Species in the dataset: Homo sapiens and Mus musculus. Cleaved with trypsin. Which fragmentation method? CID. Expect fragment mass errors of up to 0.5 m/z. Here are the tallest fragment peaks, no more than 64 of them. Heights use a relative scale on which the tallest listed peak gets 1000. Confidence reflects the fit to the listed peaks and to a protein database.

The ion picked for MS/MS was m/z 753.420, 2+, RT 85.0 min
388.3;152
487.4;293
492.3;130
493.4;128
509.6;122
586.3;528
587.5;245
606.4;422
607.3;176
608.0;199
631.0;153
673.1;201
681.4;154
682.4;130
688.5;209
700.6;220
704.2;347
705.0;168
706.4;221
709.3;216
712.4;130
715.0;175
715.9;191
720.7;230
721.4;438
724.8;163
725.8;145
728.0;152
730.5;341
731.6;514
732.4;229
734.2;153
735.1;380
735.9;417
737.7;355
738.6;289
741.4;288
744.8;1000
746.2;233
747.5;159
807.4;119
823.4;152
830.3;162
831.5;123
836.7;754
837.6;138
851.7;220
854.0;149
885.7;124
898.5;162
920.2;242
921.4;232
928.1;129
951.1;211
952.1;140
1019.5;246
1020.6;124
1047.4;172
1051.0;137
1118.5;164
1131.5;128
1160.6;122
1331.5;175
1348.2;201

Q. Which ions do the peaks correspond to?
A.
m/z 1019.5: y9
m/z 1118.5: y10 +V
m/z 388.3: b2 +(+229.16)-AS
m/z 487.4: b3 +V
m/z 586.3: b4 +V
m/z 1131.5: b9
m/z 1331.5: b11 +SL
m/z 744.8: precursor-18^2
m/z 1020.6: y9 13C

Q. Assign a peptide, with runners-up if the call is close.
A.
1. (+229.16)-ASVVSC(+57.02)QGLSLR (0.98)